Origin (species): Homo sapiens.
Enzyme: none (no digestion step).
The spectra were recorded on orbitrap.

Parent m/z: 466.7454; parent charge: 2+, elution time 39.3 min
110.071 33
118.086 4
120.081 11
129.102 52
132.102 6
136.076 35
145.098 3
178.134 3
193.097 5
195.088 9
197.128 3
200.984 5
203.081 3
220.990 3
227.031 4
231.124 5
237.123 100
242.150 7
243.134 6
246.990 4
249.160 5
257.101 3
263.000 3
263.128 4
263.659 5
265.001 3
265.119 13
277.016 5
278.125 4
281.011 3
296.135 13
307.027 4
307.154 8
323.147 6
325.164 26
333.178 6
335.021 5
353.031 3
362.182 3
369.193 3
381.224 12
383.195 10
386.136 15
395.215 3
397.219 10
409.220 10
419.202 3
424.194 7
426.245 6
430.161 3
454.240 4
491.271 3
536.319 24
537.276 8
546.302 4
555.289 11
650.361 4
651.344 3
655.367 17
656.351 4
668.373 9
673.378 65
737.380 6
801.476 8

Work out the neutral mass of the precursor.
931.476 Da; that is (m/z − 1.00728) times 2.

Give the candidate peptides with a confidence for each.
TYLTGHQL (99%)

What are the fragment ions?
  132.102 y1
  397.219 y3
  454.240 y4
  555.289 y5
  668.373 y6
  265.119 b2
  242.150 y2-H2O
  243.134 y2-NH3
  537.276 y5-H2O
  650.361 y6-H2O
  651.344 y6-NH3
  237.123 a2
  278.125 int. TGH-H2O
  296.135 int. TGH
  323.147 int. GHQ
  409.220 int. LTGH
  424.194 int. TGHQ
  110.071 immonium H
  136.076 immonium Y

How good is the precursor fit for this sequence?
Calculated m/z 466.7454 implies an error of -0.1 ppm.

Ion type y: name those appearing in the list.
y1, y3, y4, y5 and y6.

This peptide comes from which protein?
1-phosphatidylinositol 4,5-bisphosphate phosphodiesterase epsilon-1 (PLCE1, Q9P212), residues 1409 to 1416.

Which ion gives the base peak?
m/z 237.123 is a2: the first 2 residues (TY), charge 1+, minus CO.